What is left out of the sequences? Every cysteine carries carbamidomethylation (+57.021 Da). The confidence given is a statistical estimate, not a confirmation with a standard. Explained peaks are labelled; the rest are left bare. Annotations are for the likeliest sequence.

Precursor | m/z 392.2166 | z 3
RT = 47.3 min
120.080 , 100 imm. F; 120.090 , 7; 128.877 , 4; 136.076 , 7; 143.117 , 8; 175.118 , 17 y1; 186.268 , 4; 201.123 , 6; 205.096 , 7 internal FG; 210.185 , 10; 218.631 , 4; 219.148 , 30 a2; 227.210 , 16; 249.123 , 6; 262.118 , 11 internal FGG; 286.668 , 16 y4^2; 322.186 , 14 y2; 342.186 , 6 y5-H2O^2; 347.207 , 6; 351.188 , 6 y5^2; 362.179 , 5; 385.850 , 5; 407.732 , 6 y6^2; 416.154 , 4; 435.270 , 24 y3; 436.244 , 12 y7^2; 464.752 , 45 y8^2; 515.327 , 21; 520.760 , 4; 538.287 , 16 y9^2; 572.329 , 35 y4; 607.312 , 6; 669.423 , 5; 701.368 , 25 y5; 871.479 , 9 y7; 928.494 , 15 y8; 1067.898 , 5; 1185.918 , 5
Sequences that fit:
1) VFGGLEHLFR - very strong
Chemical formula: C56H83N15O13; Mass error: -1.3 ppm; Intensity explained: 74%; Backbone bonds with an ion: 9 of 9; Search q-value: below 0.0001; Species: Caenorhabditis elegans; Measured neutral mass: 1173.628 Da; Order taken from the database: none

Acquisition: The sample was taken from Caenorhabditis elegans. Conditions of this sample: material: embryos; treatment: heat stress (26 °C); extract: GFP-Trap immunoprecipitation. Peptides were generated by digestion with trypsin. MS instrument: Orbitrap Exploris 480 | fragmentation: HCD.